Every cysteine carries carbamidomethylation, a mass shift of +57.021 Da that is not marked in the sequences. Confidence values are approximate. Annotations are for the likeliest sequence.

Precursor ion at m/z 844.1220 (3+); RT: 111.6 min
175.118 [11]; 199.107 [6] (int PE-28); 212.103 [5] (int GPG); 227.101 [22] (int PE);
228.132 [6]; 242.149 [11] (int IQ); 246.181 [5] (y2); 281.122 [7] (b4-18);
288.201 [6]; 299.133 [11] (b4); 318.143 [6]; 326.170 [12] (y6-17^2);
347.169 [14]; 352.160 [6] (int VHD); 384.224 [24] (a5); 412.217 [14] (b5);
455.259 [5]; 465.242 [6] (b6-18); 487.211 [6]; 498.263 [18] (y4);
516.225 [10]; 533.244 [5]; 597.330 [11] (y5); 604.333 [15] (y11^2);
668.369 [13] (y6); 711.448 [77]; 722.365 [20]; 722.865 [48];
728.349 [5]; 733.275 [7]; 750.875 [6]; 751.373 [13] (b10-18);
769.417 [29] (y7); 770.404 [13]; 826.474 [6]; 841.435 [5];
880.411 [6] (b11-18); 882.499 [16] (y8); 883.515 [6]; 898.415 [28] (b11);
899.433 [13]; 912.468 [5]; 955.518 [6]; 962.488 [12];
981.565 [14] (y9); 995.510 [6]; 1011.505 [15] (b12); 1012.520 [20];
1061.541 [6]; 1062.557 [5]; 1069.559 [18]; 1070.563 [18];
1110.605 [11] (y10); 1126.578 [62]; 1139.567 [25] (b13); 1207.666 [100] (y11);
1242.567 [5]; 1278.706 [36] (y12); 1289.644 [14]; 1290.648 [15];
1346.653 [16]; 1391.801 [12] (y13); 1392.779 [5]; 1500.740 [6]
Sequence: SGPGIATGGAEIQIAPEVLTAVHDVK
Confidence: 0.99
Modified residues: none; Monoisotopic mass: 2529.3439 Da; Explained intensity: 50%; Backbone bonds with an ion: 15 of 25; Measured neutral mass: 2529.344 Da; Residues the ladder does not order: S1-G4, A6-E11, H23-D24, V25-K26

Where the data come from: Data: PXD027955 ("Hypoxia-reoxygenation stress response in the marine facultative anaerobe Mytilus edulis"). The sample under study is from Mytilus edulis. Protein cleavage by trypsin. Spectra were acquired on Q Exactive.